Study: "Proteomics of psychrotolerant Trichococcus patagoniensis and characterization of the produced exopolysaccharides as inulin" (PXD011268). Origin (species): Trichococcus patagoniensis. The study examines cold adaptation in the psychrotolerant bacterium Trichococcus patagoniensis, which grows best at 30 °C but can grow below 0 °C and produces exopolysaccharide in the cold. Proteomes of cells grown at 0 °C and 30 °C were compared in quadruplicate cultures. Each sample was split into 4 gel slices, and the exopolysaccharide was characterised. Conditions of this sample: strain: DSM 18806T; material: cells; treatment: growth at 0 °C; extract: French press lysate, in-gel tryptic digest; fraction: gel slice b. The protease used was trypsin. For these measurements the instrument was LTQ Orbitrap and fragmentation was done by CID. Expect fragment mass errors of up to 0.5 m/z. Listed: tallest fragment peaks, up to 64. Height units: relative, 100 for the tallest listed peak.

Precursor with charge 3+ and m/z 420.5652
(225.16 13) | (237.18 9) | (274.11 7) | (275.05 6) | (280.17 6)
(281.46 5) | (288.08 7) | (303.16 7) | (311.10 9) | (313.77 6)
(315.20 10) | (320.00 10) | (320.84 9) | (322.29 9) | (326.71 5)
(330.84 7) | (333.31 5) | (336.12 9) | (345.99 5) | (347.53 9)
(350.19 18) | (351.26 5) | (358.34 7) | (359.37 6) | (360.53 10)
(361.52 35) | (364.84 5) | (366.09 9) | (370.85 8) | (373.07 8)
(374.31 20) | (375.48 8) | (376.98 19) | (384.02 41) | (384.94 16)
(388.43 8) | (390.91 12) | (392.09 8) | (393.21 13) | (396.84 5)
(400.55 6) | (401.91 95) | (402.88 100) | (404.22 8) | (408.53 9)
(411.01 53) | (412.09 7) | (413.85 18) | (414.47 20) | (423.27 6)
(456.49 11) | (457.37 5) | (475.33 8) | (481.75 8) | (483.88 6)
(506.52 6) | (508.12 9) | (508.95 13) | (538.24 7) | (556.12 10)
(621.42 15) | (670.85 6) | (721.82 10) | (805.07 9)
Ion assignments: y4 at 538.24 | y6 2+ +IT at 376.98 | b2 +SH at 225.16 | b5 +IVA at 508.12 | b6 +I at 621.42 | b7 2+ +T at 361.52 | b6 2+ or y5-H2O 2+ at 311.10
Putative peptide: SHIVAITFSER [0.98]
Mods: none
Precursor mass error: +5.4 ppm
Bond coverage: 4 of 10
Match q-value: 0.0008
Protein: Pyruvate kinase (C8U37_10753, A0A2T5ILI6)